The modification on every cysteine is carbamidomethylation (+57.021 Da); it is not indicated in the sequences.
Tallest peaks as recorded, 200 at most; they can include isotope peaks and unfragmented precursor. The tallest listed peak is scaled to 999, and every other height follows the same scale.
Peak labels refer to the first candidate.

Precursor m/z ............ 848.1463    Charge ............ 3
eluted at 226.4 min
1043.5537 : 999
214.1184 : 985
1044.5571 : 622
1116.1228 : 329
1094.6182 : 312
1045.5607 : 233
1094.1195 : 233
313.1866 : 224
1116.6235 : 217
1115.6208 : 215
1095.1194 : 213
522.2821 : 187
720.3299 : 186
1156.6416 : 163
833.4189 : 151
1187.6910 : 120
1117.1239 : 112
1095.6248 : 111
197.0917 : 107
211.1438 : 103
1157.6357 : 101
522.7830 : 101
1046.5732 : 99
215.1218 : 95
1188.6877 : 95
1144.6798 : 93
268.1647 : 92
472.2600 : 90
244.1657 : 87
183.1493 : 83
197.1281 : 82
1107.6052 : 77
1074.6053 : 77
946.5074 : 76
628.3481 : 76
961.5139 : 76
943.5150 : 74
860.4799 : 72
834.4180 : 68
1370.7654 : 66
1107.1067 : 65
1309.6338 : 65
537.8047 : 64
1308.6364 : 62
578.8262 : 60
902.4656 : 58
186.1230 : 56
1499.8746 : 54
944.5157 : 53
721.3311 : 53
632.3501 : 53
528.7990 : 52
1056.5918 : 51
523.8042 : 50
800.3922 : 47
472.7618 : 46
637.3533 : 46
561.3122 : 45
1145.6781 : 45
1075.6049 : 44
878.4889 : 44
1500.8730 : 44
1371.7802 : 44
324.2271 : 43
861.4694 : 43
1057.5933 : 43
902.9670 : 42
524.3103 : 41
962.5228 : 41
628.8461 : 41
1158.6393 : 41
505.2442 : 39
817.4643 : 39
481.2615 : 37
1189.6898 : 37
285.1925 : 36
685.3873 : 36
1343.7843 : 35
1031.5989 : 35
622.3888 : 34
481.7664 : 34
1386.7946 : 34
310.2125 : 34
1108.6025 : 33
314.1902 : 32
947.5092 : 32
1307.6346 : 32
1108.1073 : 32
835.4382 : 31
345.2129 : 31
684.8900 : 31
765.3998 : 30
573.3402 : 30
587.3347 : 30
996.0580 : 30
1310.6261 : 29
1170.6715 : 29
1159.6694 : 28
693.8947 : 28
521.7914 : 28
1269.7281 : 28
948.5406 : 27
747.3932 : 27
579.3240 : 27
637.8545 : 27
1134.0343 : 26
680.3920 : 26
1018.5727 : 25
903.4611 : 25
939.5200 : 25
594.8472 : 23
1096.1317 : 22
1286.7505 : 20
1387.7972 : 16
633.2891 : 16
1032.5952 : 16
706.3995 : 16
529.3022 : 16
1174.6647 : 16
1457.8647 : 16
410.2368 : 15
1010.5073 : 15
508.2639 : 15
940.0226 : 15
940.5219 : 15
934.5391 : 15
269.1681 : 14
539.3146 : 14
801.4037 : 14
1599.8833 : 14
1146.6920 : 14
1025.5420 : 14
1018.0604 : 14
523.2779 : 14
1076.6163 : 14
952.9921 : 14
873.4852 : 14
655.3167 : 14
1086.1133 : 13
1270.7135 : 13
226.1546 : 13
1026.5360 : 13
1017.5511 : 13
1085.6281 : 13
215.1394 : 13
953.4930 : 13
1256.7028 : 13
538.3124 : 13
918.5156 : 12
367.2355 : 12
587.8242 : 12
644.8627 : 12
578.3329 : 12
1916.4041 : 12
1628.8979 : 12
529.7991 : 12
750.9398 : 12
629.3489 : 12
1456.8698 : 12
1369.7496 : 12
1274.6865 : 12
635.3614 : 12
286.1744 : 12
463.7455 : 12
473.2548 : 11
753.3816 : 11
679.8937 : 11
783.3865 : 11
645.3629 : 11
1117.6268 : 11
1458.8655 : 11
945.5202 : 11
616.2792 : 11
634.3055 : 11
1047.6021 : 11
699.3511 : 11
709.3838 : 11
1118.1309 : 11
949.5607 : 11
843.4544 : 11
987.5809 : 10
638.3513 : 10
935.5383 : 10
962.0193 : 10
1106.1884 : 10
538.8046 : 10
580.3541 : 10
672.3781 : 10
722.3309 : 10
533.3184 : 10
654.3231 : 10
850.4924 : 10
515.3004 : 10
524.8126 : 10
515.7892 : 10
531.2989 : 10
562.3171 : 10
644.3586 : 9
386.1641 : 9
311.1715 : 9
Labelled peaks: 1043.5537 y9+, 214.1184 b2+, 1044.5571 y9+ 13C, 1116.1228 y21++ 13C, 1045.5607 y9+ 13C2, 313.1866 b3+, 1116.6235 y21++ 13C2, 1115.6208 y21++, 522.2821 y9++, 720.3299 y6+, 1156.6416 y10+, 833.4189 y7+, 1117.1239 y21++ 13C3, 197.0917 b2-NH3+, 211.1438 int IP, 1157.6357 y10+ 13C, 522.7830 y9++ 13C, 1046.5732 y9+ 13C3, 215.1218 b2+ 13C, 244.1657 y2+, 183.1493 int IP-CO, 197.1281 int VP, 1107.6052 y21-NH3++ 13C, 946.5074 y8+, 628.3481 b13-H2O++, 834.4180 y7+ 13C, 1370.7654 y12+, 1107.1067 y21-NH3++, 578.8262 y10++, 186.1230 a2+, 1499.8746 b15+, 721.3311 y6+ 13C, 637.3533 b13++, 561.3122 int PVIGGH, 1500.8730 b15+ 13C, 1371.7802 y12+ 13C, 324.2271 int IIP, 628.8461 b13-H2O++ 13C, 1158.6393 y10+ 13C2, 505.2442 y4+, 285.1925 a3+, 685.3873 b14-NH3++, 622.3888 b6+, 1386.7946 b14+, 310.2125 int PVI, 1108.6025 y21-NH3++ 13C3, 314.1902 b3+ 13C, 947.5092 y8+ 13C, 1108.1073 y21-NH3++ 13C2, 345.2129 y3+, 684.8900 b14-H2O++, 693.8947 b14++, 1269.7281 y11+, 579.3240 y10++ 13C, 637.8545 b13++ 13C, 1387.7972 b14+ 13C, 633.2891 y5+, 410.2368 b4+, 539.3146 int PLISQ, 1025.5420 y9-H2O+, 1018.0604 y19++ 13C, 873.4852 b9+, 226.1546 y2-H2O+, 1017.5511 y19++, 215.1394 int TI, 367.2355 int PVIG, 629.3489 b13-H2O++ 13C2, 1369.7496 b14-NH3+, 635.3614 y11++, 616.2792 y5-NH3+, 699.3511 int PLISQC, 638.3513 b13++ 13C2, 722.3309 y6+ 13C2, 562.3171 int PVIGGH 13C, 311.1715 int NVP
What it could be:
#1 VNVPVIGGHAGK(carb)TIIPLISQCTPK (highly likely, 95%)
#2 (carb)-VNVPVIGGHAGKTIIPLISQCTPK (less likely, 5%)
Localization is not certain.
Molecular formula: C113H192N32O32S | Calculated monoisotopic mass: 2541.4101 Da | Share of listed intensity explained: 63% | Source protein: Malate dehydrogenase, mitochondrial (MDH2, P40926) | Species: Homo sapiens | Neutral mass: 2541.417 Da | Order taken from the database: V1-N2, G7-H9, A10-K12, P23-K24

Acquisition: Sample organism: Homo sapiens. Recorded for this sample: strain: LoVo. The sample was digested using trypsin. Fragmentation = HCD.